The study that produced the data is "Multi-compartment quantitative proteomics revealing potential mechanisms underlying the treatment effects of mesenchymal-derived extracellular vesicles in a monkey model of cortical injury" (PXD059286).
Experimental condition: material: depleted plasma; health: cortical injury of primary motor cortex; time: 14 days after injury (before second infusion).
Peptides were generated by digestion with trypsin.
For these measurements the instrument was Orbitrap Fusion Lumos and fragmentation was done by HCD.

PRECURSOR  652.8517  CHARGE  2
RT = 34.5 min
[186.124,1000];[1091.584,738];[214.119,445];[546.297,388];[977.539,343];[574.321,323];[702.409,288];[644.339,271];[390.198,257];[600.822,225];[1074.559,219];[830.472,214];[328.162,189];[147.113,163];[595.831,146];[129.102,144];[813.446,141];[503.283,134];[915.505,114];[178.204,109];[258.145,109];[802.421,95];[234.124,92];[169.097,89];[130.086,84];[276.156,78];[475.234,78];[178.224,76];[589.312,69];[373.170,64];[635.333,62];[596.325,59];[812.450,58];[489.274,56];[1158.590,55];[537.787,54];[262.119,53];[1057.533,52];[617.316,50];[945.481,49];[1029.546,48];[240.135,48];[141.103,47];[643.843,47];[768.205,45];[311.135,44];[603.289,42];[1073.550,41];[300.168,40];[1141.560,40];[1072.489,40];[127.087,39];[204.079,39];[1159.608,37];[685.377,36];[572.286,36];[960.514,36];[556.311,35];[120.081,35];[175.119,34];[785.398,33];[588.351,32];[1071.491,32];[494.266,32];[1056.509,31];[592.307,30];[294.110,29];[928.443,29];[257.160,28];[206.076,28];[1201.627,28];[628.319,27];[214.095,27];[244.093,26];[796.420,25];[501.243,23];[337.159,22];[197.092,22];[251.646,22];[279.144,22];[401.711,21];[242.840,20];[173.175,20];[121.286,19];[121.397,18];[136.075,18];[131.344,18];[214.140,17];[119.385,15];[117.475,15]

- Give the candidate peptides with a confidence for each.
  NVNFQKAINEK
Match confidence: near certain, 99%

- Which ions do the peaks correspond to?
  a2+ 186.124
y9+ 1091.584
b2+ 214.119
y9++ 546.297
y8+ 977.539
y5+ 574.321
y6+ 702.409
precursor-NH3++ 644.339
y3+ 390.198
y9-NH3+ 1074.559
y7+ 830.472
b3+ 328.162
y1+ 147.113
y10++ 595.831
y1-H2O+ 129.102
y7-NH3+ 813.446
y4+ 503.283
b8+ 915.505
y2-H2O+ 258.145
b7+ 802.421
int. NF-CO 234.124
y1-NH3+ 130.086
y2+ 276.156
b4+ 475.234
y3-NH3+ 373.170
y8++ 489.274
b10+ 1158.590
y9-NH3++ 537.787
int. NF 262.119
b9+ 1029.546
precursor-H2O++ 643.843
b3-NH3+ 311.135
b5+ 603.289
a3+ 300.168
b10-NH3+ 1141.560
y8-NH3+ 960.514
y5-H2O+ 556.311
imm F 120.081
b7-NH3+ 785.398
int. QK 257.160
int. NE 244.093
b2-NH3+ 197.092
b7++ 401.711

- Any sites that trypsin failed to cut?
  1, C-terminal to K6.

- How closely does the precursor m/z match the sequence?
  Calculated m/z 652.8515 implies an error of +0.3 ppm.